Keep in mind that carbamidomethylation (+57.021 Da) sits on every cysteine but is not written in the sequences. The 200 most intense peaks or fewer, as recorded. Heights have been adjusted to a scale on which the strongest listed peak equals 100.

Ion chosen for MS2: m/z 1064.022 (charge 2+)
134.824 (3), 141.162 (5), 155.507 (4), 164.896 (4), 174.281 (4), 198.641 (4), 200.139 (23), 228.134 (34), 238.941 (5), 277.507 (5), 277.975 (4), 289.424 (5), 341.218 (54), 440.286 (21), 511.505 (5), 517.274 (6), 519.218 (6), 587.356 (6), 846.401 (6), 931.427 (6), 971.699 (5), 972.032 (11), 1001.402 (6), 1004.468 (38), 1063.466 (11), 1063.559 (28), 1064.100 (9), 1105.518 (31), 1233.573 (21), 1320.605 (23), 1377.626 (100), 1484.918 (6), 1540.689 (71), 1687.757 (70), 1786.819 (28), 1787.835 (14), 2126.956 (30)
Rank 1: NIIVFYGSQTGTAEEFANR[Label:13C(6)15N(4)]
Reliability: high
Elemental formula: C88[13C]6H141N21[15N]4O31
Intensity explained: 76%
Bonds covered: 11 of 18
Source protein: NADPH--cytochrome P450 reductase (POR, P16435)
Location: 79-97
Taxon: Homo sapiens
Order not shown by the fragments: N1-I2, G11-T12, A13-E15, F16-R19
Fragment matches: 1377.626: y13+ | 1540.689: y14+ | 1687.757: y15+ | 341.218: b3+ | 1004.468: y9+ | 228.134: b2+ | 1105.518: y10+ | 1786.819: y16+ | 1320.605: y12+ | 200.139: a2+ | 440.286: b4+ | 1233.573: y11+ | 1787.835: y16+ isotope | 517.274: y4+ | 587.356: b5+ | 846.401: y7+

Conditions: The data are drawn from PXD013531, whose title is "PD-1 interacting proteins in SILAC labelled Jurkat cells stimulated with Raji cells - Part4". organism=Homo sapiens. Sample details: strain: Jurkat T cells with heavy-labelled Raji B cells; material: PD-1-OST affinity-purified complexes from cell lysate; extract: Strep-Tactin affinity purification. Proteolytic enzyme: trypsin. MS/MS acquired on Orbitrap Fusion Lumos. Note that fragments of known charge are reported as if singly charged.